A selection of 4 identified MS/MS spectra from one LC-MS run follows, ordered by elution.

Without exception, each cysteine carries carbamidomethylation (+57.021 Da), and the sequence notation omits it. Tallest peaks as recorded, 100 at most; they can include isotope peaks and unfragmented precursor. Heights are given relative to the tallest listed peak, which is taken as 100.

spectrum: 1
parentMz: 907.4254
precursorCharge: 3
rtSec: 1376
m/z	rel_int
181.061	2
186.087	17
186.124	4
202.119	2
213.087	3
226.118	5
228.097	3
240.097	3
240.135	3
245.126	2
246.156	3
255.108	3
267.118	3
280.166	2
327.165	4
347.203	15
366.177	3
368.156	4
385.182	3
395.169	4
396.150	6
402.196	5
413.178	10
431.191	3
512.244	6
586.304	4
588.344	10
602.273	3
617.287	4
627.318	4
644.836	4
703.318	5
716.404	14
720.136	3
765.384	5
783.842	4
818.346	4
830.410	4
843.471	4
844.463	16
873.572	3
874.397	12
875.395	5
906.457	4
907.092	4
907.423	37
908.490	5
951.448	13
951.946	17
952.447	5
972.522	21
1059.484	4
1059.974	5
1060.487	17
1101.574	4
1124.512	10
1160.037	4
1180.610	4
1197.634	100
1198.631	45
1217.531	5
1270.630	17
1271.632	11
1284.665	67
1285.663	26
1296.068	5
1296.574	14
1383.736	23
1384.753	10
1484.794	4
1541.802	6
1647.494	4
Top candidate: KGTDAETDGGEENQPISVGACASNRR isolated at M+1 (90%)
Fragment assignments: y18²⁺ 13C (951.946); y12-NH3 (1270.630); y10-NH3 (1060.487); y25²⁺ 13C (1296.574); y18²⁺ (951.448); y8-NH3 (874.397); y12-NH3 13C (1271.632); y18²⁺ 13C2 (952.447); y25²⁺ (1296.068); y8-NH3 13C (875.395); y14²⁺ (765.384); b4 (402.196); b7 (703.318); b2 (186.124); y20²⁺ (1059.484); y5-NH3 (586.304); b8 (818.346); b6 (602.273)

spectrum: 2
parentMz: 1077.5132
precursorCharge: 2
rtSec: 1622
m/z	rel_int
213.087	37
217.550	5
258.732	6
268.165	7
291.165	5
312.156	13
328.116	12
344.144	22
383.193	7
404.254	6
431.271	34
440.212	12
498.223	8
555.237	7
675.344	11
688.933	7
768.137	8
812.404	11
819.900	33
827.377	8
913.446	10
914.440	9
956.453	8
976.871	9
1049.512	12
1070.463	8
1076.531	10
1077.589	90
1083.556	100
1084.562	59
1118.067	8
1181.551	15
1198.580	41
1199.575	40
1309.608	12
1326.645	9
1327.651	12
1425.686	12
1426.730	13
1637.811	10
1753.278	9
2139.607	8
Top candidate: ATLDDPDVQN[+0.9840]GITHEDRQK isolated at M+1 (90%)
Fragment assignments: y9 (1083.556); y9 13C (1084.562); y10 (1198.580); y10 13C (1199.575); int(DP) (213.087); y3 (431.271); int(LDD) (344.144); y10-NH3 (1181.551); int(PDV) (312.156); y11 13C (1327.651); int(PDVQ) (440.212); int(DDP) (328.116); y11-NH3 (1309.608); y12 (1425.686); y6 (812.404); y5 (675.344); y14 (1637.811); y7 (913.446); y11 (1326.645); b8 (827.377); b10 (1070.463); b5-H2O (498.223); int(PDVQN[+0.9840]) (555.237); b3-H2O (268.165); b4-H2O (383.193)

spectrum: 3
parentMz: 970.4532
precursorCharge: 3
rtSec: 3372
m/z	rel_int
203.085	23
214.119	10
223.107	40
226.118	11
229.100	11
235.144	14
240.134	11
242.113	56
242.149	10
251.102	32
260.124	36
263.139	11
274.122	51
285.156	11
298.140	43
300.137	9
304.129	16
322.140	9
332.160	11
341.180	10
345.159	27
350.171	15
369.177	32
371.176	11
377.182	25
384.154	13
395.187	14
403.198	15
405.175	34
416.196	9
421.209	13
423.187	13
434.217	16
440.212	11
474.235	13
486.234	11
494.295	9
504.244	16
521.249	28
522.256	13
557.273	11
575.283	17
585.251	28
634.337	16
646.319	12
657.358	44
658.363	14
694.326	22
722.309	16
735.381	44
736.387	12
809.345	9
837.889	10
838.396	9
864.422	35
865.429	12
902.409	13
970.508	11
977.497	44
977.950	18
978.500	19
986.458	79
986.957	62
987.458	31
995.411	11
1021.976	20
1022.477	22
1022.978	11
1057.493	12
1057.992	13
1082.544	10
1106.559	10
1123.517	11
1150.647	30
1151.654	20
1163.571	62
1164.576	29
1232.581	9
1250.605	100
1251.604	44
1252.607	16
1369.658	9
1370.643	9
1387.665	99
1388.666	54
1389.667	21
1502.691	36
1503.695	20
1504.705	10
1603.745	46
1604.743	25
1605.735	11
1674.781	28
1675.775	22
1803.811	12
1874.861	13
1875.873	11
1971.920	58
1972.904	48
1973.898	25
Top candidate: TASYVAAMAAPAEATDHSGEIETLSGAMR isolated at M+1 (99%)
Fragment assignments: y12 (1250.605); y13 (1387.665); y19²⁺ (986.458); y19²⁺ 13C (986.957); y11 (1163.571); y19 (1971.920); b3-H2O (242.113); y13 13C (1388.666); int(AAM) (274.122); y15 (1603.745); y9 (977.497); y7 (735.381); y12 13C (1251.604); int(PAE) (298.140); int(SY-CO) (223.107); y14 (1502.691); b3 (260.124); y8 (864.422); b4-H2O (405.175); int(APAE) (369.177); int(SY) (251.102); y19²⁺ 13C2 (987.458); y11 13C (1164.576); y5 (521.249); y16 (1674.781); int(PAEATD) (585.251); int(AAMA) (345.159); y15 13C (1604.743); int(AM) (203.085); y20²⁺ 13C (1022.477); y16 13C (1675.775); y13²⁺ (694.326); y13 13C2 (1389.667); y20²⁺ (1021.976); y14 13C (1503.695); y9 13C (978.500); y19-NH3²⁺ (977.950); b6-H2O (575.283); y4 (434.217); y12 13C2 (1252.607); y6 (634.337); int(ASY-H2O) (304.129); b5-H2O (504.244); int(SYV) (350.171); int(YV-CO) (235.144); int(ASYV) (421.209); y21²⁺ 13C (1057.992); y17²⁺ (902.409); y5 13C (522.256); b4 (423.187); y18 (1874.861); y7 13C (736.387); b7-H2O (646.319); y21²⁺ (1057.493); y17 (1803.811); y8 13C (865.429); y20²⁺ 13C2 (1022.978); y18 13C (1875.873); int(YV) (263.139); y15 13C2 (1605.735); int(AAP) (240.134); int(SYV-H2O) (332.160); int(MAAP) (371.176); y16²⁺ (837.889); y10 (1106.559); int(VAA) (242.149); y14 13C2 (1504.705); y12-H2O (1232.581); int(ASY) (322.140); y13-NH3 (1370.643); y16²⁺ 13C (838.396); y13-H2O (1369.658)

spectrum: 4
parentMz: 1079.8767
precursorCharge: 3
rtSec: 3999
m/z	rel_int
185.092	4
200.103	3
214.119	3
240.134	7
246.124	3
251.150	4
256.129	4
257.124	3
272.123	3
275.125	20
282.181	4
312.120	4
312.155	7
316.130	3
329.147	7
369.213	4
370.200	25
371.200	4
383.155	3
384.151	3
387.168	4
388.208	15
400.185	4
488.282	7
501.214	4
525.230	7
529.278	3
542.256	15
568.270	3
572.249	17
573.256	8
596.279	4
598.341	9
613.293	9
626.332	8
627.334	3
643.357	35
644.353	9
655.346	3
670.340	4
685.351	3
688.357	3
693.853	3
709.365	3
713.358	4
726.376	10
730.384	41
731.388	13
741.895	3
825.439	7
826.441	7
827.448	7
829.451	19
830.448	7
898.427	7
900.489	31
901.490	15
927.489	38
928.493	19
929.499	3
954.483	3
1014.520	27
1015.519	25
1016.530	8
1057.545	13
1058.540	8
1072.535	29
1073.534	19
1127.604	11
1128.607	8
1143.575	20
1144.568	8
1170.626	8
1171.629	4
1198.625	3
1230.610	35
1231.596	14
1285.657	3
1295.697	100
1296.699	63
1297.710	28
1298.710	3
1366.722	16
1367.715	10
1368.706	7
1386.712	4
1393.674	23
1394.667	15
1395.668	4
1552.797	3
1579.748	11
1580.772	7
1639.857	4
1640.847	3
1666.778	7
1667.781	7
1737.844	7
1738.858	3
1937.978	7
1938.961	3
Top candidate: HHLPLTQTEIDTLASWYSAGDAVSPGTGGVR isolated at M+1 (99%)
Fragment assignments: y8 (730.384); y14 (1230.610); y7 (643.357); y10 (900.489); y12 (1072.535); b3-H2O (370.200); y15 (1393.674); y13 (1143.575); b2 (275.125); y12 13C (1073.534); y9 (829.451); y10 13C (901.490); b3 (388.208); y15 13C (1394.667); b9 (1057.545); y8 13C (731.388); y16 (1579.748); b5 (598.341); b9 13C (1058.540); y7-NH3 (626.332); b10 (1170.626); b7 (827.448); y9 13C (830.448); y17 (1666.778); y18 (1737.844); y17 13C (1667.781); y8-NH3 (713.358); int(HL) (251.150); y15 13C2 (1395.668); b3-H2O 13C (371.200); int(PGT) (256.129); int(SP) (185.092); b10 13C (1171.629); b15-H2O (1639.857); b12 (1386.712); int(PLTQTE) (670.340); b11 (1285.657); b12²⁺ (693.853); y18 13C (1738.858); b15-H2O 13C (1640.847); b12-NH3²⁺ (685.351); b14-H2O (1552.797); b13-NH3²⁺ (741.895); y7-NH3 13C (627.334); b9²⁺ (529.278); int(GGV) (214.119)

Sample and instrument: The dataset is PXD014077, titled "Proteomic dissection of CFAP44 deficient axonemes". Origin (species): Leishmania mexicana MHOM/GT/2001/U1103. Sample details: strain: MHOM/GT/2001/U1103 Cas9 T7; material: flagellar skeletons (axonemes) of promastigotes; genotype: parental (Cas9 T7); extract: detergent- and salt-insoluble flagellar skeleton fraction. Protease used: trypsin. Data were collected with HCD fragmentation on Q Exactive.